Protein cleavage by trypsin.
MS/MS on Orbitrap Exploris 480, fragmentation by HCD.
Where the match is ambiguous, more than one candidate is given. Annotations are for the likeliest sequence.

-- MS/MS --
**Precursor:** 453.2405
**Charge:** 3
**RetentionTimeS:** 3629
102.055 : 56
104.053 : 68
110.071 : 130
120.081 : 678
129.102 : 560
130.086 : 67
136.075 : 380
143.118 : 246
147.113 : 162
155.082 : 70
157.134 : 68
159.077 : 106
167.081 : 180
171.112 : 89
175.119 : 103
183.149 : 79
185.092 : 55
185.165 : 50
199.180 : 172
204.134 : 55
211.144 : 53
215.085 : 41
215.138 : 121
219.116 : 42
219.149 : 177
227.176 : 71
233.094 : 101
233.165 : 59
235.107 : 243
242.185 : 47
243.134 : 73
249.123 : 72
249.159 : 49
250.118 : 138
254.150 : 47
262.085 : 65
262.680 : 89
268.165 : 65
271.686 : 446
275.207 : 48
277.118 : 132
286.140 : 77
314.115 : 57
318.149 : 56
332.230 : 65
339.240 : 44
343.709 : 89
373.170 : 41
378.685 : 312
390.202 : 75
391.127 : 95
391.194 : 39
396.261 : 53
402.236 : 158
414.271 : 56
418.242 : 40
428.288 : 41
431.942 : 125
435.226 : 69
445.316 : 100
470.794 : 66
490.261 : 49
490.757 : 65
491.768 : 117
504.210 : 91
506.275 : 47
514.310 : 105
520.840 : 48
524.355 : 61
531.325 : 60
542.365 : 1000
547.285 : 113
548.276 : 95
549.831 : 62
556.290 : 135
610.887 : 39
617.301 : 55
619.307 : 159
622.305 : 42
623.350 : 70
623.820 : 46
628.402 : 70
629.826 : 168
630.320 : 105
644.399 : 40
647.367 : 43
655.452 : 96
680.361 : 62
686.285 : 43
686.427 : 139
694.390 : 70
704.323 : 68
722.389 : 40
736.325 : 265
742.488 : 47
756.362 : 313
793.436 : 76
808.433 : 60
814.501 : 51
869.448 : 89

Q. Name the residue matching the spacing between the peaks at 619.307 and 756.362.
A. Difference 137.055, in line with histidine (H) (residue mass 137.059).

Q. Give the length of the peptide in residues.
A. Peptide length = 11 residues.

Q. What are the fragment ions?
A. immonium E at 102.055 | immonium H at 110.071 | immonium F at 120.081 | y1 at 175.119 | a2 at 219.149 | y6++ at 378.685 | int. FEL at 390.202 | y7++ at 435.226 | y4 at 490.261 | y8++ at 491.768 | y9-H2O++ at 547.285 | y9++ at 556.290 | y5 at 619.307 | y10++ at 629.826 | y6 at 756.362 | y7 at 869.448

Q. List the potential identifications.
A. VFELIHEESVR
Match confidence: confident
Runners-up: none
Further peaks fit a co-eluting peptide: NM(+15.99)EIISIPLKGK/3 at m/z 453.59, with y1 at 147.113 | y2 at 204.134 | b2 at 262.085 | y3 at 332.230 | b3 at 391.127 | y4 at 445.316 | b4 at 504.210 | y5 at 542.365 | y6 at 655.452 | b6 at 704.323